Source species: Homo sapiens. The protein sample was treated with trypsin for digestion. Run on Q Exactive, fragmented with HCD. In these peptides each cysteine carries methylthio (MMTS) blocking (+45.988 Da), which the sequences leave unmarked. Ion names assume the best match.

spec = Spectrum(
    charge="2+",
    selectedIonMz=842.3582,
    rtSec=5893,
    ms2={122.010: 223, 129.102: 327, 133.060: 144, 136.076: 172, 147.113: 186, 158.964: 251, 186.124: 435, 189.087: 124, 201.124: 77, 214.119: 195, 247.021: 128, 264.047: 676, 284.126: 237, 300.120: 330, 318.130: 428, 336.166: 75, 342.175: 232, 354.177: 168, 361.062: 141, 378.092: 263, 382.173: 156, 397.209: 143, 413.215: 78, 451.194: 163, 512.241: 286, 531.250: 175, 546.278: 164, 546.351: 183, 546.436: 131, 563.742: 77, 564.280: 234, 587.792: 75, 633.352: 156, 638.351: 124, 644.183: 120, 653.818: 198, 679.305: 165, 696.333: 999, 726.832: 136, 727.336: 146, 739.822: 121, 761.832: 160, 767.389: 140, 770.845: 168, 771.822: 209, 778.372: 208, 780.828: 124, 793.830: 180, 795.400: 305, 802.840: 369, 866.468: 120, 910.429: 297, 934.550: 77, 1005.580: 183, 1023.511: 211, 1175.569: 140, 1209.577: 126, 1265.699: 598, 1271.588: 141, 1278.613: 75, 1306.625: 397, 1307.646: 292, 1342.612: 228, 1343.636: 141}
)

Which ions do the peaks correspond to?
y1 +N at 133.060 | y4 +HEL at 512.241 | y6 +PS at 696.333 | y7 +V at 795.400 | y8 +D at 910.429 | y9 +I at 1023.511 | y11 +GE at 1209.577 | y12 +P at 1306.625 | y12++ at 653.818 | b2 +CN at 264.047 | b3 +N at 378.092 | y6-NH3 at 679.305 | y7-NH3 at 778.372 | b2-NH3 at 247.021 | b3-NH3 at 361.062 | b6-NH3 at 644.183 | a1 at 122.010 | internal-PGE at 284.126 | internal-PGEI at 397.209 | internal-PSHE at 451.194 | internal-PSHEL at 564.280

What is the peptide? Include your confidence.
CNNPGEIDVPSHELN
Confidence: very high

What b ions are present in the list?
b2 and b3.

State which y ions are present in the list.
y1, y4, y6, y7, y8, y9, y11 and y12.

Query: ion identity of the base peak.
Ion: y6. m/z: 696.333. Corresponds to the last 6 residues (PSHELN), charge 1+.

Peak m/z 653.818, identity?
m/z 653.818 represents y12++, namely the last 12 residues (PGEIDVPSHELN), charge 2+.